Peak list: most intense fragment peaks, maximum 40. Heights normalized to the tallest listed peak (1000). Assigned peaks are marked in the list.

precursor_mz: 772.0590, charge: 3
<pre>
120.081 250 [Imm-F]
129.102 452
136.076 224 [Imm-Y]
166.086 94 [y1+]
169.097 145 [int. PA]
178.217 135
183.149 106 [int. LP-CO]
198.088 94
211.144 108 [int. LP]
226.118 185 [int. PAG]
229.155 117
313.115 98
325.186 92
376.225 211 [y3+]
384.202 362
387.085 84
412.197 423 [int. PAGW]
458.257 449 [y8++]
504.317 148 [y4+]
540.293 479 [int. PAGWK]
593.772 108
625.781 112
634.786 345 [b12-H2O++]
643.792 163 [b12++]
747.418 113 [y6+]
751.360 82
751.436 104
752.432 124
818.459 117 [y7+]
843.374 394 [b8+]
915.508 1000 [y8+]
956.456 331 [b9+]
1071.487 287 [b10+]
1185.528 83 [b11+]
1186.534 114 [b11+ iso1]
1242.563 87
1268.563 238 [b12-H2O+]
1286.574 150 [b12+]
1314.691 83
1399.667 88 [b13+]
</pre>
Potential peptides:
1) TAQNHGYALDNTLPAGWKPLF, 99%
Elemental formula: C107H156N28O30 | Monoisotopic mass: 2313.1542 Da | Precursor error: +0.4 ppm | Matched intensity: 75% | Cleavages seen: 11 of 20 | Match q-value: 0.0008 | Taxon: Homo sapiens | Observed mass: 2313.155 Da | Order not fixed by the main ion series: T1-A8, G16-W17, P19-L20

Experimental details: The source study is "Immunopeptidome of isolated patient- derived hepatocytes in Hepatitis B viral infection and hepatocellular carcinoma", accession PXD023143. Source organism: Homo sapiens. The sample: extract: HLA-I bound peptides (immunoprecipitation). Digestion protocol: none (no protease). Acquisition: HCD on Orbitrap Fusion Lumos.